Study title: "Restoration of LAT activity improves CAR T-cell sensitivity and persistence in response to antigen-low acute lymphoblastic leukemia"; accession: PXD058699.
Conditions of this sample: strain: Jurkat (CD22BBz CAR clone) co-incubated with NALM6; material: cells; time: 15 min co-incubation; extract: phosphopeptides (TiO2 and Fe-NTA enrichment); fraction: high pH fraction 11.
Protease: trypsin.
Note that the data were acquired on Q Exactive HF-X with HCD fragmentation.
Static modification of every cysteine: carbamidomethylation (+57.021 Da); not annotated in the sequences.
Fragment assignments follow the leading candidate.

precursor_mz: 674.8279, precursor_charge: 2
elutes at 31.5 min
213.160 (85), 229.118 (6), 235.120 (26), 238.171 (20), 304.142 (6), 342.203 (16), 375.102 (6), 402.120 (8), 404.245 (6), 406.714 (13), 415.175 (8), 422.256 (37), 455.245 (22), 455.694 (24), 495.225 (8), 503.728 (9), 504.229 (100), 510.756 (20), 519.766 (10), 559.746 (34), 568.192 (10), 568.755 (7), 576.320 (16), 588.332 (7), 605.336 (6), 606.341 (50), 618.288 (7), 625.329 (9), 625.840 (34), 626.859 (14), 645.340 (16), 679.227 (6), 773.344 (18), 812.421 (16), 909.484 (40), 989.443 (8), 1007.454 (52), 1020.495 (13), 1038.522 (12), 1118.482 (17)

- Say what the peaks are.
  y9^2: 504.229
b2: 213.160
y9: 1007.454
y6: 606.341
y9-H3PO4: 909.484
y4: 422.256
p-H3PO4^2: 625.840
y10-H2O^2: 559.746
internal PH: 235.120
y9-H3PO4^2: 455.245
y2: 238.171
y7: 773.344
y10-H2O: 1118.482
b6-H3PO4: 645.340
b3: 342.203
b5: 576.320
y8-H3PO4: 812.421
y8-H3PO4^2: 406.714
y10-H3PO4: 1038.522
y10-H3PO4^2: 519.766
b9-H2O^2: 503.728
y9-H2O: 989.443
y9-H2O^2: 495.225
internal PHS[Phospho]: 402.120
y6-H2O: 588.332
y11^2: 618.288
y10^2: 568.755
internal VE: 229.118
y4-H2O: 404.245

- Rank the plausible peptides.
  LVEPHS[Phospho]PSPSSK[Label:2H(4)] [near certain]

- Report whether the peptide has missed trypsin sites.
  It has none.

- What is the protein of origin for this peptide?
  Zinc finger protein 609 (ZNF609, O15014), residues 571 to 582.